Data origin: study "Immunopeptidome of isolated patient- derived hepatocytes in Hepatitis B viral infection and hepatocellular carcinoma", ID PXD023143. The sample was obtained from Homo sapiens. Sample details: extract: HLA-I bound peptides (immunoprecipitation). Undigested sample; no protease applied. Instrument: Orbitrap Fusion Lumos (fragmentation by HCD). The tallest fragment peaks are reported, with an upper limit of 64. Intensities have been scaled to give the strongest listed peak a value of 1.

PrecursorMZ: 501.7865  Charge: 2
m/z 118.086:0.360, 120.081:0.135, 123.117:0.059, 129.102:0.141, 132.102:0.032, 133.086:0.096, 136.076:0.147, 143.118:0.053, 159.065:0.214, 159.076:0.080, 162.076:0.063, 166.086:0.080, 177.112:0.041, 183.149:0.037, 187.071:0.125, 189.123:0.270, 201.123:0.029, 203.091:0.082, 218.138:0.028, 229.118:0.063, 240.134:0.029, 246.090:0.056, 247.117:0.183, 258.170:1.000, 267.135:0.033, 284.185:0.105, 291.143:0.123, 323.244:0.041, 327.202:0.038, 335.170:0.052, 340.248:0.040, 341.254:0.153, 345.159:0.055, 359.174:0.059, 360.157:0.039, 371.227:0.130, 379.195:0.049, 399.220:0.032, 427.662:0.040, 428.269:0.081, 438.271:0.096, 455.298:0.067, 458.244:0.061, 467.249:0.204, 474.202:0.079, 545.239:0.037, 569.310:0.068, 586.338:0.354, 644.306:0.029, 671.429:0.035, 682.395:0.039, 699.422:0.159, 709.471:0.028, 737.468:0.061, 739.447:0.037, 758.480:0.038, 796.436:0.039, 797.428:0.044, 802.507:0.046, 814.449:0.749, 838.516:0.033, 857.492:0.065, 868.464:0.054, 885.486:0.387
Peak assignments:
118.086,y1+
189.123,y2+
341.254,b3+
455.298,b4+
586.338,b5+
699.422,b6+
814.449,b7+
885.486,b8+
399.220,y4-H2O+
644.306,y6-H2O+
323.244,b3-H2O+
438.271,b4-NH3+
569.310,b5-NH3+
682.395,b6-NH3+
796.436,b7-H2O+
797.428,b7-NH3+
868.464,b8-NH3+
671.429,a6+
857.492,a8+
159.076,int DA-CO
187.071,int DA
201.123,int LD-CO
229.118,int LD
246.090,int NM
327.202,int LVN
345.159,int VNM
359.174,int NML
360.157,int MLD
458.244,int LVNM
474.202,int NMLD
Ranked matches:
1. KLVNMLDAV	near certain
Elemental formula: C44H79N11O13S; Precursor mass error: +0.5 ppm; Explained intensity: 51%; Bond coverage: 6 of 8; From protein: Caveolae-associated protein 2 (CAVIN2, O95810); Organism: Homo sapiens